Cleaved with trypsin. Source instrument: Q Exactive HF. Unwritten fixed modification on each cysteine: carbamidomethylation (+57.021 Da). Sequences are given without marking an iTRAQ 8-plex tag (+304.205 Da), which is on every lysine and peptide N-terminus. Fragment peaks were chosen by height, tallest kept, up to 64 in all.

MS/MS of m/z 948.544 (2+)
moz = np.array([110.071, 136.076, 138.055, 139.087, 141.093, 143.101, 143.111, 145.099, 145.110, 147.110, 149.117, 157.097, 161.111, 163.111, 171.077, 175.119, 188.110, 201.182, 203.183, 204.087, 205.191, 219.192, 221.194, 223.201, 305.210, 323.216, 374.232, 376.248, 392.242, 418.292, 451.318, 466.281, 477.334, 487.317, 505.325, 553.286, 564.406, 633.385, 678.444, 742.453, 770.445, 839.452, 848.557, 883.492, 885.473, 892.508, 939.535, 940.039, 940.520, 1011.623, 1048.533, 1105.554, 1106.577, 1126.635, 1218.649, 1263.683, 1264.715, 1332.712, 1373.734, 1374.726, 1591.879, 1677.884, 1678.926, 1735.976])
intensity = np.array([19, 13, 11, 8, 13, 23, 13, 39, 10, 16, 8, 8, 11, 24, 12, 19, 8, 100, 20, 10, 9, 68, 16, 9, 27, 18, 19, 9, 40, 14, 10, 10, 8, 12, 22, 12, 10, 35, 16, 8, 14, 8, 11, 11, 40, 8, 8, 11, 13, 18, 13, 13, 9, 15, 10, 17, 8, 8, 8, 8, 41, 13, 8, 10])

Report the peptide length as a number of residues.
Peptide length = 11 residues.

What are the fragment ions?
- 564.406: y2 +KL
- 678.444: y3 +N
- 848.557: y5 +GI
- 1011.623: y6 +Y
- 1126.635: y7 +D
- 1263.683: y8 +H
- 392.242: b1 +S
- 505.325: b2 +I
- 633.385: b3 +Q
- 770.445: b4 +H
- 885.473: b5 +D
- 1048.533: b6 +Y
- 1105.554: b7 +G
- 553.286: b7^2
- 1218.649: b8 +I
- 1373.734: y9-18
- 1374.726: y9-17
- 487.317: b2-18
- 477.334: a2
- 742.453: a4
- 939.535: precursor-18^2
- 940.039: precursor-17^2
- 110.071: immonium H
- 136.076: immonium Y
- 305.210: cleaved tag

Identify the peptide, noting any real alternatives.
{"SIQHDYGINKL": "very strong, 99%"}

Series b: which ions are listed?
b1, b2, b3, b4, b5, b6, b7 and b8.

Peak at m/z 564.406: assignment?
The signal at m/z 564.406 is annotated y2: the last 2 residues (KL), charge 1+.